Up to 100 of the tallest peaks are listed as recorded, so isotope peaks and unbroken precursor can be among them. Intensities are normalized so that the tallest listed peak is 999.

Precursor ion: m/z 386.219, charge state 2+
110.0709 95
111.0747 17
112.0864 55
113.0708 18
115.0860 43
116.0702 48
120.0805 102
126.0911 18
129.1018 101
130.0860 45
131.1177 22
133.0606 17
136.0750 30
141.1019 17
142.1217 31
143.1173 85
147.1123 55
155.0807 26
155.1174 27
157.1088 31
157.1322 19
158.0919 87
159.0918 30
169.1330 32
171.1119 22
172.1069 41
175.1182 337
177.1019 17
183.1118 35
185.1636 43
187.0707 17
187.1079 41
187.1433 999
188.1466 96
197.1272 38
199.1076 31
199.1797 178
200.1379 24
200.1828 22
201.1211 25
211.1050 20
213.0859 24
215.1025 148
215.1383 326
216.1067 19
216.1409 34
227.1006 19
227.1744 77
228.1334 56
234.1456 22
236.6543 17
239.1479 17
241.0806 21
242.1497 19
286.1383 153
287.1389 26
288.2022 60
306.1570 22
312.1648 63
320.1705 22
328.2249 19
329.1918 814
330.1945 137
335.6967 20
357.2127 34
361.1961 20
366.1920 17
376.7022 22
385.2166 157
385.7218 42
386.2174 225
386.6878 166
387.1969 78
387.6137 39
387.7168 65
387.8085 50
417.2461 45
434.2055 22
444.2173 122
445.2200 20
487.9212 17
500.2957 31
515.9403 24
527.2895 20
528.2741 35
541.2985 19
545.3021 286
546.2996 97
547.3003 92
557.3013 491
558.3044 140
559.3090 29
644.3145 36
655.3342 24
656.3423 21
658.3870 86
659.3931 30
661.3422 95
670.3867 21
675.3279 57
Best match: TLLDPGR
Probability correct: 95%
Molecular formula: C33H58N10O11; Calculated monoisotopic mass: 770.4287 Da; Cleavages seen: 5 of 6; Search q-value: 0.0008; Species: Homo sapiens
Marked peaks:
187.1433	a2
329.1918	y3
557.3013	y5
175.1182	y1
215.1383	b2
386.2174	prec++
199.1797	int. LL-CO
558.3044	y5 iso1
330.1945	y3 iso1
444.2173	y4
188.1466	a2 iso1
158.0919	y1-NH3
227.1744	int. LL
312.1648	y3-NH3
112.0864	immonium R-NH3
197.1272	b2-H2O
216.1409	b2 iso1
157.1088	y1-H2O
559.3090	y5 iso2
155.0807	int. PG
213.0859	int. DP
200.1828	int. LL-CO iso1
670.3867	y6
445.2200	y4 iso1
335.6967	y6++
328.2249	b3

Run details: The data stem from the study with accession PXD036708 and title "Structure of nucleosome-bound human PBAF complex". Sample from Homo sapiens. Sample details: strain: Expi293F; material: purified recombinant PBAF complex bound to acetylated nucleosome; treatment: DSS cross-linking with ADP-BeF3. Enzyme: trypsin. The measurements used Q Exactive as the mass spectrometer and HCD for fragmentation.